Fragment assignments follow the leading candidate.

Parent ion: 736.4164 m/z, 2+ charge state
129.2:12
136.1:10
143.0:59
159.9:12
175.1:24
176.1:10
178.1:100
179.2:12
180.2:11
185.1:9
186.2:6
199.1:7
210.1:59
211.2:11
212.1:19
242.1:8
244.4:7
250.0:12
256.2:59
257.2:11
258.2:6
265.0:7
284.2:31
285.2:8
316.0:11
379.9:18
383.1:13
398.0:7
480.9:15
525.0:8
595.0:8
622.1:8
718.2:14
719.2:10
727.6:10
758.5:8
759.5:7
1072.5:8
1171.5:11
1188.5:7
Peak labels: 175.1 (y1 +R), 758.5 (y6), 379.9 (y6(2+)), 480.9 (y8(2+) +SD), 1188.5 (y10 +VE), 595.0 (y10(2+)), 284.2 (b2 +[+57.0215]-LL), 383.1 (b3 +V), 1072.5 (y9-NH3), 1171.5 (y10-NH3), 143.0 (a1), 256.2 (a2), 727.6 (p-H2O(2+))
Hits:
- [+57.0215]-LLVESDINSIRR - less likely, 35%

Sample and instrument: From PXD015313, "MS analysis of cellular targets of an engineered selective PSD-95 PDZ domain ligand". The sample was sourced from Rattus norvegicus. The study engineers a paralog-selective ligand for the PDZ domains of PSD-95 by fusing a phage-display-selected fibronectin domain (Xph20) to a PDZ-binding motif (ETWV). Biotinylated Xph20-ETWV, a naive-scaffold fusion (Xph0-ETWV) and a non-binding control (mScarlet-I) were used as baits in pull-downs from rat brain lysate, in triplicate, and bound proteins were identified by LC-MS/MS. Sample conditions: strain: Sprague-Dawley; material: brain lysate pull-down; extract: streptavidin pull-down, in-gel tryptic digest. Protein cleavage by trypsin. For these measurements the instrument was Orbitrap Fusion Lumos and fragmentation was done by HCD. Fragments were measured at unit resolution, so match them within 0.5 m/z.